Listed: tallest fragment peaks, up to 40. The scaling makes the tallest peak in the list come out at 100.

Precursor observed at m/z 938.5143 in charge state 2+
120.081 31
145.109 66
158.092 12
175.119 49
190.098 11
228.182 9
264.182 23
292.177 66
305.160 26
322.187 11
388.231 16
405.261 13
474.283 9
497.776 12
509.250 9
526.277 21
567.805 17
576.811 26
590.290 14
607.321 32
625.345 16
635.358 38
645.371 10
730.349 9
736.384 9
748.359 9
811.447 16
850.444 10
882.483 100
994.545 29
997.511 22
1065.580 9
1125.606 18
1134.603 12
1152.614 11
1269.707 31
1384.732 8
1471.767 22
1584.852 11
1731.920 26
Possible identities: {"(+144.10)-FISDK(+144.10)DASVVGFFR": 0.99}
Modified residues: an iTRAQ 4-plex tag on the N-terminus and an iTRAQ 4-plex tag on K5 | Chemical formula: C82[13C]6H134N20[15N]2O23 | Mass error: +0.3 ppm | Explained intensity: 87% | Bonds covered: 12 of 13 | Protein: Protein disulfide-isomerase A3 (Pdia3, P27773) | Species: Mus musculus | Order not shown by the fragments: G11-F12
Peak identities: 120.08 Imm-F | 145.11 intact tag | 158.09 y1-NH3 | 175.12 y1 | 264.18 a1 | 292.18 b1 | 305.16 y2-NH3 | 322.19 y2 | 388.23 int. DK(+144.10) | 405.26 b2 | 474.28 b3-H2O | 509.25 y4-NH3 | 526.28 y4 | 567.81 b8-H2O++ | 576.81 b8++ | 590.29 int. SDK(+144.10)D | 607.32 b4 | 625.35 y5 | 635.36 y10++ | 736.38 y12++ | 811.45 y7 | 882.48 y8 | 994.55 b6 | 997.51 y9 | 1065.58 b7 | 1134.60 b8-H2O | 1152.61 b8 | 1269.71 y10 | 1384.73 y11 | 1471.77 y12 | 1584.85 y13

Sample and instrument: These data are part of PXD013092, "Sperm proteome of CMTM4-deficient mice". The sample is from Mus musculus. Experimental condition: material: sperm; itraq mix: Cmtm4 knockout and wild type. The digestion used trypsin. The mass spectrometer used for acquisition was Q Exactive.